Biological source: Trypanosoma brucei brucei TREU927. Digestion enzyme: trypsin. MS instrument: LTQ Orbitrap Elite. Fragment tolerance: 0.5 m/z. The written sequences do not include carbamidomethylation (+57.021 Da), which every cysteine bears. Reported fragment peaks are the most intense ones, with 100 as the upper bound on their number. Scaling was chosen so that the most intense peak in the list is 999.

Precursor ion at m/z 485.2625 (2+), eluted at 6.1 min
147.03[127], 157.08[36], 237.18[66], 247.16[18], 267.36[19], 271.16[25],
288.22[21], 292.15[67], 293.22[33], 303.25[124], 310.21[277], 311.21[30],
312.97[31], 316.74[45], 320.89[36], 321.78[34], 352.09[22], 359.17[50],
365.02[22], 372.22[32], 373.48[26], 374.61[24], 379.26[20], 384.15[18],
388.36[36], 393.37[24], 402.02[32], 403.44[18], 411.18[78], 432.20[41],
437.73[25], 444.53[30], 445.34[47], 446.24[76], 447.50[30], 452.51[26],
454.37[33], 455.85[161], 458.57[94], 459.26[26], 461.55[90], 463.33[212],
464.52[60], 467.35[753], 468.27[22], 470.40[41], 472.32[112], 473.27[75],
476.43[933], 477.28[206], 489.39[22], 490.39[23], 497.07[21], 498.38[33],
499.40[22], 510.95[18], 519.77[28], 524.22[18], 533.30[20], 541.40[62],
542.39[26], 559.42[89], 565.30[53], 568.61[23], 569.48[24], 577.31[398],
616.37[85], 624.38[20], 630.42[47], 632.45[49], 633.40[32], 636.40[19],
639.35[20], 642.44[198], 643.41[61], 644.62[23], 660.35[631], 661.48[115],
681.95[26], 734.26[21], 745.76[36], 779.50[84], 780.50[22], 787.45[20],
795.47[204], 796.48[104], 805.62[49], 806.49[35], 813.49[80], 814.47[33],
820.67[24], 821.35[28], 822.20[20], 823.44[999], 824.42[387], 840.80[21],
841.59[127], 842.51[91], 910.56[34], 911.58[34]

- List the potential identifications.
  #1 RMALSTYK (prob. 0.99)

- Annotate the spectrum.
  147.03 = y1; 271.16 = b2-NH3; 288.22 = b2; 292.15 = y2-H2O; 310.21 = y2; 359.17 = b3; 411.18 = y3; 454.37 = b4-H2O; 472.32 = b4; 476.43 = prec-H2O++; 498.38 = y4; 541.40 = b5-H2O; 559.42 = b5; 642.44 = b6-H2O; 660.35 = b6; 661.48 = b6 M+1; 795.47 = y7-H2O or a7; 813.49 = y7; 814.47 = y7 M+1; 823.44 = b7; 824.42 = b7 M+1